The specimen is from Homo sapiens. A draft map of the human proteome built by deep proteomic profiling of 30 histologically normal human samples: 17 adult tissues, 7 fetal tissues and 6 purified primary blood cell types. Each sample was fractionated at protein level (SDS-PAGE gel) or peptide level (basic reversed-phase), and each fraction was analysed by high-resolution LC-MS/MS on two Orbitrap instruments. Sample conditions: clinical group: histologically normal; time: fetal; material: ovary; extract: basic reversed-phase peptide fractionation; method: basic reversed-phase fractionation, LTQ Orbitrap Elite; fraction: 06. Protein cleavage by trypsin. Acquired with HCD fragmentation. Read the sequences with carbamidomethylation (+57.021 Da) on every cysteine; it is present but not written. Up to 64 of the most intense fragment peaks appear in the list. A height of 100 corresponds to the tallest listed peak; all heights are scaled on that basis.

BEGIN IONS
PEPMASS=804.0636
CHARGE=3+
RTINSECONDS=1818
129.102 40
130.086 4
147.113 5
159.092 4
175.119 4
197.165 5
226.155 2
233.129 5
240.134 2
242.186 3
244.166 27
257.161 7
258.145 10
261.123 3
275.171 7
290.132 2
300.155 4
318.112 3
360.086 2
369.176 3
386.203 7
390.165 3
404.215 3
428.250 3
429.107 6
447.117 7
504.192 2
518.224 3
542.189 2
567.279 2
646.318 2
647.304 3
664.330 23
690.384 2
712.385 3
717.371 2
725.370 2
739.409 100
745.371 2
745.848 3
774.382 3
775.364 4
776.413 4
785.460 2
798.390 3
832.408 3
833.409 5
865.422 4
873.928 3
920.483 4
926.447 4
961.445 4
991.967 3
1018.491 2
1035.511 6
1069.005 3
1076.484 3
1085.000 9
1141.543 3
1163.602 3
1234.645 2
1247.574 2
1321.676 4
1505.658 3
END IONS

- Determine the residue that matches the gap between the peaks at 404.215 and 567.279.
  The residue matching the gap of 163.064 is tyrosine (Y), residue mass 163.063.

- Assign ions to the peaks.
  147.11 [y1], 275.17 [y2], 404.22 [y3], 567.28 [y4], 664.33 [y5], 920.48 [y7], 1035.51 [y8], 1163.60 [y9], 1234.65 [y10], 1321.68 [y11], 725.37 [y12++], 833.41 [y14++], 926.45 [y15++], 991.97 [y16++], 1085.00 [y18++], 1141.54 [y19++], 242.19 [b2], 428.25 [b4], 745.37 [b6], 832.41 [b7], 961.45 [b8], 1247.57 [b11], 745.85 [b13++], 873.93 [b15++], 129.10 [y1-H2O], 130.09 [y1-NH3], 257.16 [y2-H2O], 258.15 [y2-NH3], 386.20 [y3-H2O], 646.32 [y5-H2O], 647.30 [y5-NH3], 774.38 [y6-H2O], 775.36 [y6-NH3], 1018.49 [y8-NH3], 1076.48 [y18-NH3++], 865.42 [b15-NH3++], 717.37 [a6], 798.39 [prec-NH3+++], 300.16 [int. LGE], 318.11 [int. GEM], 390.17 [int. PYE], 504.19 [int. GEMW], 518.22 [int. QPYE], 159.09 [imm W]

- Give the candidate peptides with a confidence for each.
  KLGEMWSEQSAKDKQPYEQK
How sure: secure, 99%

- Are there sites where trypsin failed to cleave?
  Missed sites: 3, after K1, K12 and K14.

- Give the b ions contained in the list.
  b2, b4, b6, b7, b8, b11, b13 and b15.